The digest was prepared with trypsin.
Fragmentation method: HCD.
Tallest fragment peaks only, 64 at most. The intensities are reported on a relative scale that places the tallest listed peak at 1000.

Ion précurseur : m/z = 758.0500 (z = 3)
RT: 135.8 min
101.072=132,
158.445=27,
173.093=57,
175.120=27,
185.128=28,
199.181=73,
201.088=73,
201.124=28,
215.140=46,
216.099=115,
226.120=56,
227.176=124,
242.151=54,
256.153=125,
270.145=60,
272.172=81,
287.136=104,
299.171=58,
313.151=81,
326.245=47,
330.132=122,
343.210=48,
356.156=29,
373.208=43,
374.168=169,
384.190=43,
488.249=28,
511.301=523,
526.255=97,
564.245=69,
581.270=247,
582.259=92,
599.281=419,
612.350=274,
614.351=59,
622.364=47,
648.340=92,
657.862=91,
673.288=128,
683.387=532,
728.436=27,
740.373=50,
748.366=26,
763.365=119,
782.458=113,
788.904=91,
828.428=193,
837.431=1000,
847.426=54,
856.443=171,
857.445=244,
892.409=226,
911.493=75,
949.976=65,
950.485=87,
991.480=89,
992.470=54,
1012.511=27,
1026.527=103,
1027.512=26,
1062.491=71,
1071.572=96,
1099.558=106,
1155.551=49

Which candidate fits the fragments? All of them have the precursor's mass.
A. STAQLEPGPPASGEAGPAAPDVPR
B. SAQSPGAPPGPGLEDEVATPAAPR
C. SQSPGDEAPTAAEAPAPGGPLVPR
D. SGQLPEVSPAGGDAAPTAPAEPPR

Answer: B

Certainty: 0.99
Peak annotations:
  175.120 y1
  272.172 y2
  343.210 y3
  511.301 y5
  256.153 y5 2+
  612.350 y6
  683.387 y7
  782.458 y8
  911.493 y9
  1026.527 y10
  740.373 y15 2+
  788.904 y16 2+
  837.431 y17 2+
  287.136 b3
  374.168 b4
  599.281 b7
  828.428 y17-H2O 2+
  356.156 b4-H2O
  581.270 b7-H2O
  582.259 b7-NH3
  1099.558 b13-H2O
  173.093 internal AT
  216.099 internal QS
  226.120 internal PGA
  270.145 internal ATP
  313.151 internal QSP
  384.190 internal AQSP
  101.072 immonium Q